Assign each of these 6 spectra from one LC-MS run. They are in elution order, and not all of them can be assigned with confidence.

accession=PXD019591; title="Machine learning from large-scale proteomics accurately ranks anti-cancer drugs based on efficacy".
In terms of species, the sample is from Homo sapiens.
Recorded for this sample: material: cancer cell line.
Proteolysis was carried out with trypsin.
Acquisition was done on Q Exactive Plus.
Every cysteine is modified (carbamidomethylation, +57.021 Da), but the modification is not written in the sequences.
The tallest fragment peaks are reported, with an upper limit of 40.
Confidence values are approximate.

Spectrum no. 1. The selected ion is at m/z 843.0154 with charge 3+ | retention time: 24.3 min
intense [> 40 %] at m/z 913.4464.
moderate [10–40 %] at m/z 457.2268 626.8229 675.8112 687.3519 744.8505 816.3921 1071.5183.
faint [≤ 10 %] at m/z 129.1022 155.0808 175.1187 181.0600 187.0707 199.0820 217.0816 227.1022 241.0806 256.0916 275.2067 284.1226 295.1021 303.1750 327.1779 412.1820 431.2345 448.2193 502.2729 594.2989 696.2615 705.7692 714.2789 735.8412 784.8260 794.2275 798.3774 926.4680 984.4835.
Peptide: QNSES(ph)GEKNEGSESAPEGQAQQR
Assignment confidence: low
Also possible: QNS(ph)ESGEKNEGSESAPEGQAQQR [low]; QNSESGEKNEGS(ph)ESAPEGQAQQR [very low]
Ions assigned (best match): 913.45 is y8, 457.23 is y8^2+, 687.35 is y6, 1071.52 is y10, 816.39 is y7, 984.48 is y9, 502.27 is y4, 227.10 is internal PE, 448.22 is y8-H2O^2+, 431.23 is y3, 175.12 is y1, 794.23 is b7-H2O, 303.18 is y2, 798.38 is y7-H2O, 412.18 is internal PEGQ, 217.08 is internal SE, 284.12 is internal PEG, 187.07 is internal GE

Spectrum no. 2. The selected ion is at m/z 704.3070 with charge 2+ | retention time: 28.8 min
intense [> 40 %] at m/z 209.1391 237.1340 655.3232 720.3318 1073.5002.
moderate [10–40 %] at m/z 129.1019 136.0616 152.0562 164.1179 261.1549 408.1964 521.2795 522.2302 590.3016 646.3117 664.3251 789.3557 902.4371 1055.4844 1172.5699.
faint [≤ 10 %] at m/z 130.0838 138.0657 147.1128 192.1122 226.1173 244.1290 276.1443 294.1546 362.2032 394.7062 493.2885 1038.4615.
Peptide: HVGNIS(ph)PTCTNK
Assignment confidence: high
Chemical formula: C54H91N18O22PS | Precursor error: -1.4 ppm | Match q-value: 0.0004
Ions assigned: 209.14 is a2, 1073.50 is y10-H3PO4, 237.13 is b2, 655.32 is prec-H3PO4^2+, 720.33 is y6, 129.10 is y1-H2O, 590.30 is b6-H3PO4, 1172.57 is y11-H3PO4, 261.15 is y2, 902.44 is y8-H3PO4, 789.36 is y7-H3PO4, 521.28 is b5, 522.23 is y4, 408.20 is b4, 362.20 is y3, 493.29 is a5, 147.11 is y1, 276.14 is b3-H2O, 244.13 is y2-NH3, 130.08 is y1-NH3, 394.71 is b8-H3PO4^2+, 294.15 is b3

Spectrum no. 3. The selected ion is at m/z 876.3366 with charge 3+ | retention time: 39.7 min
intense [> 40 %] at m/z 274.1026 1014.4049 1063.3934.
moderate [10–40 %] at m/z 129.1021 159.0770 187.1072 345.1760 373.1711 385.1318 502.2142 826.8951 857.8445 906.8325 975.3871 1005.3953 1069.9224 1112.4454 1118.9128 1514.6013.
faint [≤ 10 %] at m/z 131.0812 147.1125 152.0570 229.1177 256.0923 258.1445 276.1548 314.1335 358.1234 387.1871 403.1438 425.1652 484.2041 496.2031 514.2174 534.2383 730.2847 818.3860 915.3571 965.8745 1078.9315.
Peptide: TGDVEPTDAESEWHS(ph)ENEEEEK
Assignment confidence: high
Chemical formula: C104H152N27O51P | Precursor error: +0.4 ppm
Ions assigned: 1014.40 is y17-H3PO4^2+, 274.10 is b3, 1063.39 is y17^2+, 1112.45 is y9-H3PO4, 345.18 is a4, 159.08 is b2, 1118.91 is y18-H2O^2+, 975.39 is y8-H3PO4, 373.17 is b4, 502.21 is b5, 857.84 is y14-H3PO4^2+, 1514.60 is y12-H3PO4, 129.10 is y1-H2O, 906.83 is y14^2+, 314.13 is internal PTD, 965.87 is y16-H3PO4^2+, 514.22 is internal PTDAE, 484.20 is b5-H2O, 276.15 is y2, 915.36 is y15-H3PO4^2+, 229.12 is internal VE, 387.19 is y3-H2O, 1078.93 is y18-H3PO4^2+, 403.14 is internal DAES, 534.24 is y4, 258.14 is y2-H2O, 147.11 is y1, 256.09 is b3-H2O, 131.08 is a2

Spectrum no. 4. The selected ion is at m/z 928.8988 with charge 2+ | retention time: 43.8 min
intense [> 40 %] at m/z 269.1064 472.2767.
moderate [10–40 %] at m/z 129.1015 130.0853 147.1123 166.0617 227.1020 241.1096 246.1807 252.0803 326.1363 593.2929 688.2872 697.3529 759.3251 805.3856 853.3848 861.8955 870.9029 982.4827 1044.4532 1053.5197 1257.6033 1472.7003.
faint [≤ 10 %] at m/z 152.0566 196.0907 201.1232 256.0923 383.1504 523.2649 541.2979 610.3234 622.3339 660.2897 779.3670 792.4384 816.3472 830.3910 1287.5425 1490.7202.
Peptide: MHGGTGFAGIDSSS(ph)PEVK
Assignment confidence: fairly high
Chemical formula: C75H118N21O30PS | Precursor error: +1.0 ppm
Ions assigned: 269.11 is b2, 472.28 is y4, 246.18 is y2, 147.11 is y1, 129.10 is y1-H2O, 241.11 is a2, 759.33 is b8, 688.29 is b7, 1044.45 is b11, 227.10 is internal PE, 130.09 is y1-NH3, 1490.72 is y16-H3PO4, 1287.54 is b14-H3PO4, 816.35 is b9, 383.15 is b4, 830.39 is y8-H3PO4, 541.30 is y5-H3PO4, 660.29 is a7

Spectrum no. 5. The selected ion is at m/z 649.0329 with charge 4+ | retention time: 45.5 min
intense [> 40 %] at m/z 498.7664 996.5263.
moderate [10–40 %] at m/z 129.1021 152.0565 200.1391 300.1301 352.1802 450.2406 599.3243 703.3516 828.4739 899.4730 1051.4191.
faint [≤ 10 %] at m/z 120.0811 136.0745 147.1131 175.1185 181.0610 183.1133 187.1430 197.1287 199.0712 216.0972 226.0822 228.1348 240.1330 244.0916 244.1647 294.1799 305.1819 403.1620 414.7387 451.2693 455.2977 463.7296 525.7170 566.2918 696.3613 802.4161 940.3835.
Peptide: NEDS(ph)DEDEEKGAVVPPVHDIYR
Assignment confidence: fairly high
Chemical formula: C106H162N29O45P | Precursor error: +0.3 ppm | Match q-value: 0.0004
Ions assigned: 498.77 is y8^2+, 996.53 is y8, 899.47 is y7, 450.24 is y7^2+, 703.35 is y5, 352.18 is y5^2+, 175.12 is y1, 566.29 is y4, 216.10 is a2, 451.27 is y3, 228.13 is internal GAV, 136.07 is immonium Y, 802.42 is y6, 226.08 is b2-H2O, 244.09 is b2, 197.13 is internal VP, 294.18 is internal VPP

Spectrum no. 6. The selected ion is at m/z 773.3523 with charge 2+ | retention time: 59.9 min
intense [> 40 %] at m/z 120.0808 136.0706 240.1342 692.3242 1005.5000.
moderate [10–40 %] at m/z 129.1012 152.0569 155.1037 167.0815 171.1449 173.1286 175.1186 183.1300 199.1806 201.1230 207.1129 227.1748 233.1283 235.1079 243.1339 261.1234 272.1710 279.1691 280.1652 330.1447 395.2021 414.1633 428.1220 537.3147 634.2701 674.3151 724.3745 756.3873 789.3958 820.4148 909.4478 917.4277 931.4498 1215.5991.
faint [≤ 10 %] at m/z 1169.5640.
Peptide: YPS(ph)LGQKPGGSDFL
Assignment confidence: fairly high
Chemical formula: C67H101N16O24P | Precursor error: -0.8 ppm | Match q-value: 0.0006
Ions assigned: 692.32 is y7, 120.08 is immonium F, 1005.50 is y10, 820.41 is y8, 414.16 is internal PGGSD, 330.14 is b3-H3PO4, 261.12 is b2, 279.17 is y2, 233.13 is a2, 931.45 is y9-NH3, 674.32 is y7-H2O, 428.12 is b3, 634.27 is b12^2+, 1169.56 is b12-H3PO4